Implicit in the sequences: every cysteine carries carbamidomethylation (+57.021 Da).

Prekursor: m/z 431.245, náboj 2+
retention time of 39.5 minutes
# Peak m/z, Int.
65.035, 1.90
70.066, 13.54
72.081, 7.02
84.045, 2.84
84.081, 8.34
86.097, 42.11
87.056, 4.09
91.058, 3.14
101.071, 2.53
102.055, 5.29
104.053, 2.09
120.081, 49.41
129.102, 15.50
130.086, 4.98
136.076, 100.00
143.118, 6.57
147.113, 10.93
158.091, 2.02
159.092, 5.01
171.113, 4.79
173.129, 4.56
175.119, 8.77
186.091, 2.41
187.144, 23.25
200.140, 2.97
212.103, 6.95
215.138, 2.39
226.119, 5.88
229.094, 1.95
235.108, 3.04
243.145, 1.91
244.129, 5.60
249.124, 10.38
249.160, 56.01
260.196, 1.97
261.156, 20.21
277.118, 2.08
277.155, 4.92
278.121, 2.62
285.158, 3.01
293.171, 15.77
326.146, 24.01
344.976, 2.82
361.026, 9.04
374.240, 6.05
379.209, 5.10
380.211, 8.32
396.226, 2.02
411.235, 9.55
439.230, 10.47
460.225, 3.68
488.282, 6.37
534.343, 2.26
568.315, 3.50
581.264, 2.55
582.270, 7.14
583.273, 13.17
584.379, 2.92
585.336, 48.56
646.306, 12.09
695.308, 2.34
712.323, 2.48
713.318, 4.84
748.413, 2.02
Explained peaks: 147.113 [y1 +K], 260.196 [y2 +I], 374.240 [y3 +N], 488.282 [y4 +N], 585.336 [y5 +P], 293.171 [y5++], 277.155 [b2 +YL], 129.102 [y1-H2O], 130.086 [y1-NH3], 568.315 [y5-NH3], 249.160 [a2], 212.103 [internal PN], 229.094 [internal NN], 326.146 [internal PNN], 439.230 [internal LPNN], 70.066 [Imm-P], 84.081 [Imm-K-NH3], 86.097 [Imm-L/I], 87.056 [Imm-N], 136.076 [Imm-Y]
Candidate peptides:
1. YLPNNIK, probability 99%
Modified residues: none
Calculated mass: 860.4756 Da
Matched intensity: 58%
Cleavages seen: 5 of 6
Protein: CHU large protein candidate polyfunctional acetylxylan esterase/B-xylosidase/a-L-arabinofuranosidase, CBM9 module, Glycoside Hydrolase Family 43 protein and Carbohydrate Esterase Family 6 protein (PBR_0392, D7SFG9)
Observed mass: 860.475 Da

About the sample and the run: In terms of species, the sample is from Segatella baroniae B14. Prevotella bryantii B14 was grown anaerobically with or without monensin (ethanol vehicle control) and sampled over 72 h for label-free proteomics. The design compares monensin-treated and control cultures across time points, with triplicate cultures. Sample details: strain: B14; material: cells; medium: M2-B. Cleavage enzyme: trypsin. Instrument and fragmentation method: Q Exactive HF, HCD.